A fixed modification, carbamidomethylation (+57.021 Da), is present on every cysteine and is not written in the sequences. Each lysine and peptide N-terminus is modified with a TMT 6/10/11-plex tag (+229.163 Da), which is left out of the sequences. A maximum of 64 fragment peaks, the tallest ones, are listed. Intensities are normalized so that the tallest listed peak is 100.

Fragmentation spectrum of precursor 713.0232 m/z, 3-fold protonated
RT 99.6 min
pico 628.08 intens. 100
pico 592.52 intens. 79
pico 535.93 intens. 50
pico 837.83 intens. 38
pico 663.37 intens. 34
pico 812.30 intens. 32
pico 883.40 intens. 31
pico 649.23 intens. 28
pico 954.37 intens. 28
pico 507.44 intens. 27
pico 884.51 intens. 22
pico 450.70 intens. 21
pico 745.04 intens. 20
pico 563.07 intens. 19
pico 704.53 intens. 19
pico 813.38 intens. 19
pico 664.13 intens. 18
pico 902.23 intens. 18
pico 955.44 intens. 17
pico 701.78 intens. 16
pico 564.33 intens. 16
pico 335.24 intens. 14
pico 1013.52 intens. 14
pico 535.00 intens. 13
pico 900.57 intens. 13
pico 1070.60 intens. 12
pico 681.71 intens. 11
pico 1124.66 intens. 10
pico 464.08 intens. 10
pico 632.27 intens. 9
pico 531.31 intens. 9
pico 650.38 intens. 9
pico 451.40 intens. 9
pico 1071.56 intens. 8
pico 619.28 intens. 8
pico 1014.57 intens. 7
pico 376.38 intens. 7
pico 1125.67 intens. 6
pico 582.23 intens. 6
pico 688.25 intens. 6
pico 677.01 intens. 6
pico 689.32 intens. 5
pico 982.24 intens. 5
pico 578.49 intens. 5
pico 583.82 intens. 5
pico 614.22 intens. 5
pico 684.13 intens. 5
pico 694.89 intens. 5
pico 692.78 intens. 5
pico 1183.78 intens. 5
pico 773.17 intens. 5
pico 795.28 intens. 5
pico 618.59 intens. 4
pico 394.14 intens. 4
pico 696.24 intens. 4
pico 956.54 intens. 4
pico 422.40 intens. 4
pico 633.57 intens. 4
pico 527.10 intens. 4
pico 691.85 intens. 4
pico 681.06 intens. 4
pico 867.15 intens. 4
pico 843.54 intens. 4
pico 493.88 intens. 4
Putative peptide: SDVTGPGGIGIAAYNAECR - near certain, 99%
Modified residues: only the fixed ones
Theoretical neutral mass: 2136.0473 Da
Explained intensity: 74%
Bonds covered: 12 of 18
Protein: isoleucine--tRNA ligase (PAPYR_809, A0ABQ8UWE3)
Observed mass: 2136.048 Da
Stretches of unproven order: S1-V3, G5-G7, N15-A16, C18-R19
Matched peaks: 628.08 [b(12)++]; 592.52 [b(11)++]; 535.93 [b(10)++]; 837.83 [b(16)++]; 663.37 [b(13)++]; 812.30 [y(6)+]; 883.40 [y(7)+]; 649.23 [y(5)+]; 954.37 [y(8)+]; 507.44 [b(9)++]; 884.51 [y(7)+ 13C]; 450.70 [b(8)++]; 745.04 [b(14)++]; 563.07 [y(10)++]; 813.38 [y(6)+ 13C]; 902.23 [b(17)++ or y(18)-H2O++]; 955.44 [y(8)+ 13C]; 335.24 [y(2)+]; 1013.52 [b(9)+]; 900.57 [b(8)+]; 1070.60 [b(10)+]; 464.08 [y(3)+]; 632.27 [b(4)+]; 531.31 [b(3)+]; 650.38 [y(5)+ 13C]; 1071.56 [b(10)+ 13C]; 1014.57 [b(9)+ 13C]; 614.22 [b(4)-H2O+]; 843.54 [b(7)+]

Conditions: The material is from Paratrimastix pyriformis. Sample conditions: material: cells; tmt channels: differential centrifugation subcellular fractions (LOPIT). The protease here was trypsin. Acquisition details: instrument Orbitrap Fusion, fragmentation CID. Fragment m/z values are accurate only to about 0.5.